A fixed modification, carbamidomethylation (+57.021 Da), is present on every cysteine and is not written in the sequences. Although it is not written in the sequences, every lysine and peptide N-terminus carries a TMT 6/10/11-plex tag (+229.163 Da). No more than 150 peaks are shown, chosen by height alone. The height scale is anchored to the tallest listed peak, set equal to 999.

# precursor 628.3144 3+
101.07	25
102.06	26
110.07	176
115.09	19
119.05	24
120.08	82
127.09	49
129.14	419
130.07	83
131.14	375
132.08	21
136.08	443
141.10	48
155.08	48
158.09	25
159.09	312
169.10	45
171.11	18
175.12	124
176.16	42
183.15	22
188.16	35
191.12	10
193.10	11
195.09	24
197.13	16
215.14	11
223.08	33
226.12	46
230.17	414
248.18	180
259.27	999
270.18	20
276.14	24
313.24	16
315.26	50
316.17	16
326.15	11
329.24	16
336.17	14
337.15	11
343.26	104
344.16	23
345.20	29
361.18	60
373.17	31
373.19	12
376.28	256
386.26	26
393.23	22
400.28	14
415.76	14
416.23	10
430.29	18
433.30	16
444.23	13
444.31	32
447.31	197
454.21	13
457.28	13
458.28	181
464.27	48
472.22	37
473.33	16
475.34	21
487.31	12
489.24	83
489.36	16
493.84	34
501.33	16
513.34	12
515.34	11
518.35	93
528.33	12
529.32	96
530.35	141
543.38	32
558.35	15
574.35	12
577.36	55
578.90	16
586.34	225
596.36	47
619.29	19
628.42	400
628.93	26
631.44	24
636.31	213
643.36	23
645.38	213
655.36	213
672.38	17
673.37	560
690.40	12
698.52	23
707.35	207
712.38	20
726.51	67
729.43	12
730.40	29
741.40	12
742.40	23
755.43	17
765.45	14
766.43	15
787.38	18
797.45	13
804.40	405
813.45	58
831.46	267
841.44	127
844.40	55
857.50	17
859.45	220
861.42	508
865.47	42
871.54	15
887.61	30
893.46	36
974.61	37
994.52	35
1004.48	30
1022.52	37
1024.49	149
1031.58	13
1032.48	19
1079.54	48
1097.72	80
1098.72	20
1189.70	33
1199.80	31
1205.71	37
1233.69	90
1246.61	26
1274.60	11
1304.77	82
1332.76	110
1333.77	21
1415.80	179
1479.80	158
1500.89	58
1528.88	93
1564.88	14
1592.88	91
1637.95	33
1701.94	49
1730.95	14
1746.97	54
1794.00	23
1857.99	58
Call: LDAGSWYGPAFQGER
Est. probability: 99%
Other candidates: n/a
Modifications: only the fixed ones
Calculated mass: 1881.9213 Da
Error: +0.1 ppm
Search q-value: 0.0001
Protein match: Putative glycerophosphodiester phosphodiesterase YhdW (yhdW, O07592)
Position in protein: 73-87
Species: Bacillus subtilis
Order not shown by the fragments: G13-E14
What each peak is: [(175.12, "y(1)+"), (361.18, "y(3)+"), (489.24, "y(4)+"), (636.31, "y(5)+"), (707.35, "y(6)+"), (804.40, "y(7)+"), (861.42, "y(8)+"), (1024.49, "y(9)+"), (343.26, "b(1)+"), (458.28, "b(2)+"), (529.32, "b(3)+"), (586.34, "b(4)+"), (673.37, "b(5)+"), (859.45, "b(6)+"), (1022.52, "b(7)+"), (1079.54, "b(8)+"), (158.09, "y(1)-NH3+"), (344.16, "y(3)-NH3+"), (472.22, "y(4)-NH3+"), (619.29, "y(5)-NH3+"), (787.38, "y(7)-NH3+"), (844.40, "y(8)-NH3+"), (655.36, "b(5)-H2O+"), (841.44, "b(6)-H2O+"), (315.26, "a(1)+"), (430.29, "a(2)+"), (558.35, "a(4)+"), (645.38, "a(5)+"), (831.46, "a(6)+"), (994.52, "a(7)+"), (127.09, "internal-GP-CO"), (141.10, "internal-PA-CO"), (155.08, "internal-GP"), (169.10, "internal-PA"), (226.12, "internal-GPA"), (276.14, "internal-FQ"), (316.17, "internal-PAF"), (373.19, "internal-GPAF"), (444.23, "internal-PAFQ"), (101.07, "imm(Q)"), (102.06, "imm(E)"), (120.08, "imm(F)"), (136.08, "imm(Y)"), (159.09, "imm(W)"), (230.17, "tag ion"), (129.14, "reporter ion"), (131.14, "reporter ion")]

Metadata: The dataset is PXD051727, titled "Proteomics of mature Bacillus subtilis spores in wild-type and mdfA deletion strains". The sample derives from Bacillus subtilis PY79. Sample conditions: strain: PY79; material: mature spores; extract: high pH reversed-phase peptide fraction; fraction: 5. Protease for the digest: trypsin. Instrument used: Orbitrap Fusion.